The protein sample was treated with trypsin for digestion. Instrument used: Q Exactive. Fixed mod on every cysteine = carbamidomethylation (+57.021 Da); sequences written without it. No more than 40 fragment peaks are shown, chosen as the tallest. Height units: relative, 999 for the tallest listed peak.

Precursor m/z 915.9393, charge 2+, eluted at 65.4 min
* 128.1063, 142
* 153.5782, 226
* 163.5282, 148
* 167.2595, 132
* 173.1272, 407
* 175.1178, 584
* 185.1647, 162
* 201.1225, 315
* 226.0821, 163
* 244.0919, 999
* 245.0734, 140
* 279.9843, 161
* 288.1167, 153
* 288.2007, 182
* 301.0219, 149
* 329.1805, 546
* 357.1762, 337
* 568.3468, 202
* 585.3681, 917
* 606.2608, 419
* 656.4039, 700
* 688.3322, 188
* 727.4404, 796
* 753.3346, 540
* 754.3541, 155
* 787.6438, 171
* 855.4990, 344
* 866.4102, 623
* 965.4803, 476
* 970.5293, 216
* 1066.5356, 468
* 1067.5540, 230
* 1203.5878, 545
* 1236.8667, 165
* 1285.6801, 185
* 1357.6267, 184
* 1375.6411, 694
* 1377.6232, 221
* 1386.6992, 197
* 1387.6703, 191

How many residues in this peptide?
Its length is 18 residues.

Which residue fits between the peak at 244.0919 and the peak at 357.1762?
Observed 113.0843, residue mass 113.0841, matched to leucine or isoleucine (L/I).

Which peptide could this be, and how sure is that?
AGDIVGDHTVLFGGMGER [very strong, 99%]

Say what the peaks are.
mz,ion
244.0919,b3
1375.6411,y13
866.4102,b9
175.1178,y1
329.1805,a4
1203.5878,y11
753.3346,y7
965.4803,b10
1066.5356,y10
606.2608,y6
357.1762,b4
688.3322,y13^2
1357.6267,y13-18
226.0821,b3-18
Probable co-eluting peptide: VTNNSSGEHGFLLTADENQAAPTVLR, charge 3, m/z 914.45; its peaks: b2 201.1225, y2 288.2007, y5 585.3681, y6 656.4039, y7 727.4404, y8 855.4990